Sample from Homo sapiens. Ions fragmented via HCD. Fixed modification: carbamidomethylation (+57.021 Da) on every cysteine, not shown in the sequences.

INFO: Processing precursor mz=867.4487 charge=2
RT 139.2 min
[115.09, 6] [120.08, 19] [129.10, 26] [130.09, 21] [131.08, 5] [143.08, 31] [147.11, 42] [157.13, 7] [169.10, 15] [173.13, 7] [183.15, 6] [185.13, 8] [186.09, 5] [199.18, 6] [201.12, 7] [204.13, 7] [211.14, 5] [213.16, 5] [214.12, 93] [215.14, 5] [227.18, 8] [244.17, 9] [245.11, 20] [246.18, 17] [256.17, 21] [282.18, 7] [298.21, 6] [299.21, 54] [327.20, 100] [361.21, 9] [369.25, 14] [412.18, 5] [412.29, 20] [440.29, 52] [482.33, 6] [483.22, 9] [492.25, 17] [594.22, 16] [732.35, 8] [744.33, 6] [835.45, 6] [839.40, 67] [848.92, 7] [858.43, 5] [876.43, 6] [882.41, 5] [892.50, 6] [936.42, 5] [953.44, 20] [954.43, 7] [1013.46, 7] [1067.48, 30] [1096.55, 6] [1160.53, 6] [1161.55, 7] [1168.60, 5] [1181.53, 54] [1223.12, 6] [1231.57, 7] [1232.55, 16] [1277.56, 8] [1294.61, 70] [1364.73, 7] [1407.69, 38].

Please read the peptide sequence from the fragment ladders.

Precursor at m/z 867.4487 and 2+, hence neutral mass 1732.883 Da.

We read the y series from the C-terminus, starting from water plus a proton (19.018):
y1 147.11: +128.09 = K
y2 246.18: +99.07 = V
y3 361.21: +115.03 = D
y4 492.25: +131.04 = M
y? 839.40: +347.15 = an unassigned stretch
y? 953.44: +114.04 = N
y? 1067.48: +114.04 = N
y? 1181.53: +114.05 = N
y? 1294.61: +113.08 = L/I
y? 1407.69: +113.08 = L/I
Taking the last y ion from MH+ leaves 326.20 = an unassigned stretch

The b series goes from the N-terminus, and its starting value is a proton (1.007):
b2 143.08: +142.07 = maybe A + A
b3 214.12: +71.04 = A
b4 327.20: +113.08 = L/I
b5 440.29: +113.09 = L/I

Putting the steps together: [142.07]ALLLNNN[347.15]MDVK. This is not a full sequence. I and L are not distinguished.

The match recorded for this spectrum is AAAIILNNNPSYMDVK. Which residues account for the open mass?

142.07 Da is AA, whose residues add up to 142.074.
347.15 Da is PSY, whose residues add up to 347.148.
Total: 1732.882 Da calculated, 1732.883 Da from the precursor.

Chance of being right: 99%
Assignments:
ion	m/z
y1	147.11
y2	246.18
y3	361.21
y4	492.25
y7	839.40
y8	953.44
y9	1067.48
y10	1181.53
y11	1294.61
y12	1407.69
b2	143.08
b3	214.12
b4	327.20
b5	440.29
y1-H2O	129.10
y1-NH3	130.09
y8-NH3	936.42
a2	115.09
a4	299.21
a5	412.29
int. AI-CO	157.13
int. AI	185.13
int. II-CO	199.18
int. II	227.18
int. AAI	256.17
int. AII	298.21
int. AAII	369.25
int. PSYMD	594.22